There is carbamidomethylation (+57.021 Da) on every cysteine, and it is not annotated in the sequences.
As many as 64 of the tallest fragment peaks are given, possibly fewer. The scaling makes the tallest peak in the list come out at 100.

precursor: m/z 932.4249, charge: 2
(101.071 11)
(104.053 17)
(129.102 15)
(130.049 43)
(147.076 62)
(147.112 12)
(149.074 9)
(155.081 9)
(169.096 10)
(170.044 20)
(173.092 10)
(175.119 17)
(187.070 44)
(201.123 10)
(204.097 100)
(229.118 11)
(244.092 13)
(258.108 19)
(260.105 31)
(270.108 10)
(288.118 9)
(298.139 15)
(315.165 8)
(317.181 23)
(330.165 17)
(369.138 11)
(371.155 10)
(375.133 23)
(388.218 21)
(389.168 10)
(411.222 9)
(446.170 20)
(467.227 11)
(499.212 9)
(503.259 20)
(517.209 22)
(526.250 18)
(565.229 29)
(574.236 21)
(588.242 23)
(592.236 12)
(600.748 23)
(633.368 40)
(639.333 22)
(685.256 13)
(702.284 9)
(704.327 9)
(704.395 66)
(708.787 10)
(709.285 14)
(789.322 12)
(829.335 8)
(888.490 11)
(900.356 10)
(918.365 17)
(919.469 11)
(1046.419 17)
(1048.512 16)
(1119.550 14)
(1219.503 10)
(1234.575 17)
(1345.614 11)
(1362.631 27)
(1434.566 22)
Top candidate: MQDAATNSEQAATDLIGQ
ID confidence: 0.90
Mods: none; Elemental formula: C74H122N22O32S; Calculated mass: 1862.8316 Da; Mass error: +1.9 ppm; Explained intensity: 39%; Protein match: Endoplasmin-like (LOC116304863, A0A6P8IX34); Observed mass: 1862.835 Da
What each peak is: 204.097 y2, 147.076 y1, 187.070 y2-NH3, 130.049 y1-NH3, 260.105 b2, 375.133 b3, 317.181 y3, 1434.566 b14, 517.209 b5, 446.170 b4, 258.108 internal DAA, 104.053 imm. M, 330.165 internal TDL, 101.071 imm. Q, 270.108 internal ATD-H2O, 288.118 internal ATD

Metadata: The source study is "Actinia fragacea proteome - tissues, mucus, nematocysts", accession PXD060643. The sample was sourced from Actinia fragacea. Sample details: extract: SDT buffer protein extract, trypsin digest. Peptides were generated by digestion with trypsin. Instrument: Q Exactive HF.